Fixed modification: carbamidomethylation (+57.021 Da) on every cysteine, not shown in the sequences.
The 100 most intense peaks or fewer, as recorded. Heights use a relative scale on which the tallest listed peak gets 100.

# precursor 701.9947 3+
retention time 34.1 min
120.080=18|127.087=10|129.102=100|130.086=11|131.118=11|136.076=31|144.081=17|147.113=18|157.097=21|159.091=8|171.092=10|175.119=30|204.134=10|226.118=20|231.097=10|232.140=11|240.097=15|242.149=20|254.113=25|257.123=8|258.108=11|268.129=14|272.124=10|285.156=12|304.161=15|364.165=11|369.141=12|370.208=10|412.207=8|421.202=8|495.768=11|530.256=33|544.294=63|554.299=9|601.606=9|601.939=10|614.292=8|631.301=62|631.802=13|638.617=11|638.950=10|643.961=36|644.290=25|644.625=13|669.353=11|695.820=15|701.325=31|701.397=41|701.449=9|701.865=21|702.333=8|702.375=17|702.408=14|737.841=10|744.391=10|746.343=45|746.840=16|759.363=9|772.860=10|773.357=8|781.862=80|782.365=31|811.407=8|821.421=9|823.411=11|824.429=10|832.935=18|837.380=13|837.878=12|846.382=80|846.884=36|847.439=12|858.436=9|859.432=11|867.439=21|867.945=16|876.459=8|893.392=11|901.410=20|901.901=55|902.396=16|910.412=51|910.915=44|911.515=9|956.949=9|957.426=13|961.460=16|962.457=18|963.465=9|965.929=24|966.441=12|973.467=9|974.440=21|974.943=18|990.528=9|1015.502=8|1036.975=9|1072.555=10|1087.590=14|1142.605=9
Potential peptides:
1) (carb)-LQQEATEHATESEERFR | 99%
Elemental formula: C86H134N28O34 | Calculated monoisotopic mass: 2102.9617 Da | Explained intensity: 49% | Backbone bonds with an ion: 9 of 16
Explained peaks:
- a1, 129.102
- y14²⁺, 846.382
- y13²⁺, 781.862
- y10²⁺, 631.301
- y15-NH3²⁺, 901.901
- y15²⁺, 910.412
- y12²⁺, 746.343
- y15²⁺+i, 910.915
- y14²⁺+i, 846.884
- y13²⁺+i, 782.365
- y1, 175.119
- y16-NH3²⁺, 965.929
- b1, 157.097
- y16²⁺, 974.440
- y15-H2O²⁺, 901.410
- y16²⁺+i, 974.943
- F immonium, 120.080
- y12²⁺+i, 746.840
- y15-NH3²⁺+i, 902.396
- y11²⁺, 695.820
- internal QE-H2O, 240.097
- b2-NH3, 268.129
- y14-H2O²⁺, 837.380
- y10²⁺+i, 631.802
- y14-H2O²⁺+i, 837.878
- b2, 285.156
- y6, 823.411
- internal QE, 258.108
- y13-H2O²⁺, 772.860
- internal TE, 231.097
- y13-H2O²⁺+i, 773.357
- y6²⁺, 412.207
- internal QQ, 257.123

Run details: Source species: Homo sapiens. The proteins were cleaved with trypsin. Fragmentation = HCD.